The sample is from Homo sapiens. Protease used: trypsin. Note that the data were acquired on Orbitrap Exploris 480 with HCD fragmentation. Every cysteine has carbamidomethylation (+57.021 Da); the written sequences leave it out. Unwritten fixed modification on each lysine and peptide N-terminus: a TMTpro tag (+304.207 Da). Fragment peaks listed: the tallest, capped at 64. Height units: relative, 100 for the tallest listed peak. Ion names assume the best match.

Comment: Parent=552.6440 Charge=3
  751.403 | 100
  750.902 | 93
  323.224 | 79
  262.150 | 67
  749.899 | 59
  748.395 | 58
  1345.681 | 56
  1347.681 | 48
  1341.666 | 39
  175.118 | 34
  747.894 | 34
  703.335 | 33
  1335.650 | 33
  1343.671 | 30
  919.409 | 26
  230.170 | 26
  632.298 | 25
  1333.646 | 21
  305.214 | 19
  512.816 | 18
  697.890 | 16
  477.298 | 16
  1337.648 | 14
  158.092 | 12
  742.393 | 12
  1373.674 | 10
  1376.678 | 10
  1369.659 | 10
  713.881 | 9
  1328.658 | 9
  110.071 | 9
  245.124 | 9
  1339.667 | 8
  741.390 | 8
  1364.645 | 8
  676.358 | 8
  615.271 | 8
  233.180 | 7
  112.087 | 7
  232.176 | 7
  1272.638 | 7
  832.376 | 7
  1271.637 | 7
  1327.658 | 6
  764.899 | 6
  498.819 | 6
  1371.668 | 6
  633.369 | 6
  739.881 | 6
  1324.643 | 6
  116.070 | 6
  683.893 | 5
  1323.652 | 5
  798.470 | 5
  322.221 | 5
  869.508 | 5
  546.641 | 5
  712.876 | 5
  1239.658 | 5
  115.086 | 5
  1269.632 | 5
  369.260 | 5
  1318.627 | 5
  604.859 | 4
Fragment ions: 112.087 is imm. R-NH3; 158.092 is y1-NH3+; 175.118 is y1+; 245.124 is y2-NH3+; 262.150 is y2+; 305.214 is cleaved tag; 369.260 is b1++; 477.298 is b3++; 512.816 is b4++; 546.641 is prec-H2O+++; 604.859 is b6++; 615.271 is y6-NH3+; 632.298 is y6+; 633.369 is b7++; 697.890 is b8++; 703.335 is y7+; 832.376 is y8+; 919.409 is y9+
Suggested sequence: KSEAPSGESR (prob. 0.99)
Formula: C57[13C]14H120N16[15N]4O24 | Error: -2.0 ppm | Intensity explained: 26% | Bond coverage: 8 of 9 | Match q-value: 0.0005 | Observed mass: 1654.910 Da